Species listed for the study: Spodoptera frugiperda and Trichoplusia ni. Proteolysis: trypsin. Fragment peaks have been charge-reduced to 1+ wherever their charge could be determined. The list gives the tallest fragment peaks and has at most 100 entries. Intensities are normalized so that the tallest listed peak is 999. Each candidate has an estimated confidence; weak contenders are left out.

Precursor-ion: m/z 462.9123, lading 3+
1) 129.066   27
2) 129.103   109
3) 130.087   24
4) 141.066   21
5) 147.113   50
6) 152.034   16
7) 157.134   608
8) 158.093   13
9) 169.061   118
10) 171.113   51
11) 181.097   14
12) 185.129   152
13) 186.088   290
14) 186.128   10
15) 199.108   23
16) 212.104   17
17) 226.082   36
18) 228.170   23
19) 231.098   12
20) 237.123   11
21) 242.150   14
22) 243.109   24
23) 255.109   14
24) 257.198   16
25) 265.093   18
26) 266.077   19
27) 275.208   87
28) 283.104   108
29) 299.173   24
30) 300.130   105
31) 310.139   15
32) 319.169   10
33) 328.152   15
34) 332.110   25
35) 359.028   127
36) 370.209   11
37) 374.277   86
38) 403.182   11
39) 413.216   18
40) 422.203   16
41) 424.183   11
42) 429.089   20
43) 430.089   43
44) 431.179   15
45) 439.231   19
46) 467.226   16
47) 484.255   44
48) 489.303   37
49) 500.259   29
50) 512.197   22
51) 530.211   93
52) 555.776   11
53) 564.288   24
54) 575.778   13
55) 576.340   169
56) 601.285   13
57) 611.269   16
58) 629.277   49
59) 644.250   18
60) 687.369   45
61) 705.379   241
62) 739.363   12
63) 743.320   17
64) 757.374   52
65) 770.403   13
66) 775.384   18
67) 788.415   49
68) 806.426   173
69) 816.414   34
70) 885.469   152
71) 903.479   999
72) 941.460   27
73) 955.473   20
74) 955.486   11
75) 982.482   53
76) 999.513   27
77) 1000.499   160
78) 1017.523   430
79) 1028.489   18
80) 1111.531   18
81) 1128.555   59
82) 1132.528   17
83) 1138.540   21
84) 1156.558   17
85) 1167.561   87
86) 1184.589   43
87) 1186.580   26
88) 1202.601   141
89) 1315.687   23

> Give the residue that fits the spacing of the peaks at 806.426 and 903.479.
Here the gap is 97.053, a match for proline (P) with its residue mass of 97.053.

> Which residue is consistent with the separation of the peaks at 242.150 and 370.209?
Gap of 128.059 observed, consistent with residue mass 128.059 for glutamine (Q).

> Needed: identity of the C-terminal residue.
Lysine, i.e. K.

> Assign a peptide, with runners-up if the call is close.
ALGQNPTESDVKK
Probability: 99%

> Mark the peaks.
129.103 -> y1-H2O, 130.087 -> y1-NH3, 147.113 -> y1, 157.134 -> a2, 158.093 -> int(GQ-CO), 171.113 -> int(LG), 181.097 -> int(PT-H2O), 185.129 -> b2, 186.088 -> int(GQ), 199.108 -> int(PT), 212.104 -> int(NP), 228.170 -> int(VK), 231.098 -> int(TE), 242.150 -> b3, 243.109 -> int(QN), 257.198 -> y2-H2O, 275.208 -> y2, 299.173 -> int(LGQ), 300.130 -> int(GQN), 310.139 -> int(PTE-H2O), 328.152 -> int(PTE), 332.110 -> int(ESD), 370.209 -> b4, 374.277 -> y3, 413.216 -> int(LGQN), 431.179 -> int(ESDV), 439.231 -> y12+++, 467.226 -> b5-NH3, 484.255 -> b5, 489.303 -> y4, 500.259 -> y9-H2O++, 530.211 -> int(PTESD), 576.340 -> y5, 629.277 -> int(PTESDV), 687.369 -> y6-H2O, 705.379 -> y6, 788.415 -> y7-H2O, 806.426 -> y7, 885.469 -> y8-H2O, 903.479 -> y8, 999.513 -> y9-H2O, 1000.499 -> y9-NH3, 1017.523 -> y9, 1128.555 -> y10-NH3, 1184.589 -> y11-H2O, 1202.601 -> y11, 1315.687 -> y12